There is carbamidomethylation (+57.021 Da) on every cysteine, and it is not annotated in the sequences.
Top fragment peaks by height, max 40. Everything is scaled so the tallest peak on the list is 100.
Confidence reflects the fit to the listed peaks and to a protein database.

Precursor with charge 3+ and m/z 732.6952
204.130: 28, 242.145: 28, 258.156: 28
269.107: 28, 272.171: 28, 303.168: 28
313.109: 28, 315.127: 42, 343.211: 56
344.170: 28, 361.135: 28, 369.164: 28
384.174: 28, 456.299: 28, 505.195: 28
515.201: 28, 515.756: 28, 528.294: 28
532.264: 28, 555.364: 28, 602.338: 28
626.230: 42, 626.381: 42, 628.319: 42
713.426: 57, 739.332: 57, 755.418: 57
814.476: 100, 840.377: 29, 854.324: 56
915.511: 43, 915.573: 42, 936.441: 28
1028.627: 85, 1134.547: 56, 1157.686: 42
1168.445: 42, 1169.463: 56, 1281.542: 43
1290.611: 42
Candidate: HMDGGQIDGQEITTSAVLAPR [99%]
Calculated monoisotopic mass: 2195.0641 Da | Precursor mass error: -0.1 ppm | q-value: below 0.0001 | Precursor neutral mass: 2195.064 Da | Order taken from the database: H1-M2, D3-Q6, D8-E11, S15-A16, P20-R21
Identified fragments:
mz,ion
272.17,y2 +PR
343.21,y3 +A
456.30,y4 +L
555.36,y5 +V
713.43,y7 +SA
814.48,y8 +T
915.51,y9 +T
1028.63,y10 +I
269.11,b2 +HM
626.23,b6
739.33,b7 +I
1281.54,b12
315.13,internal-GQE

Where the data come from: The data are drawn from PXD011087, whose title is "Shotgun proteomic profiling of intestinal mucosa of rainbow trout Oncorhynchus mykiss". Sample: Oncorhynchus mykiss. Sample details: material: posterior intestinal mucosa; treatment: mock exposure (sterile tryptic soya broth); time: 3 days post exposure; extract: FASP tryptic digest. Protease: trypsin. Instrument: TripleTOF 5600.